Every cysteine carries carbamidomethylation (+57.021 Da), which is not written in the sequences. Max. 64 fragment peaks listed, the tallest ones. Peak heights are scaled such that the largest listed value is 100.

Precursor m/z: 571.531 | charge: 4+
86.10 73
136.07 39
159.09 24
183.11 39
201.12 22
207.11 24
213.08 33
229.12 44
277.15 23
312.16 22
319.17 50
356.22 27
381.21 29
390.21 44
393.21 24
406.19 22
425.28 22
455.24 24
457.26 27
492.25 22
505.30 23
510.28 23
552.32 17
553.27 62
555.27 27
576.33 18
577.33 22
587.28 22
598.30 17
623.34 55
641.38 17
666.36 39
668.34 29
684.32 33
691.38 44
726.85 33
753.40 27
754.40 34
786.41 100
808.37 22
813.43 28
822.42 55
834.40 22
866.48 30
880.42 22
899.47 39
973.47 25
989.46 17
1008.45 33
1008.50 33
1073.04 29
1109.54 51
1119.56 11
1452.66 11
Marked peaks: 86.10 [L/I immonium]; 201.12 [a2]; 229.12 [b2]; 505.30 [y4]; 555.27 [y9²⁺]; 576.33 [y5]; 691.38 [y6]; 726.85 [y12²⁺]; 822.42 [y7]; 1008.50 [y8]; 1109.54 [y9]; 1452.66 [y12]
Match: EVFIQTLDDLTWMDAETKK - high, 90%
Calculated mass: 2282.1141 Da; Bond coverage: 8 of 18; Residues the ladder does not order: E1-V2, F3-L7, D8-L10, E16-K19

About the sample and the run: The sample under study is from Homo sapiens. The protease here was trypsin. Instrument of acquisition: TripleTOF 5600.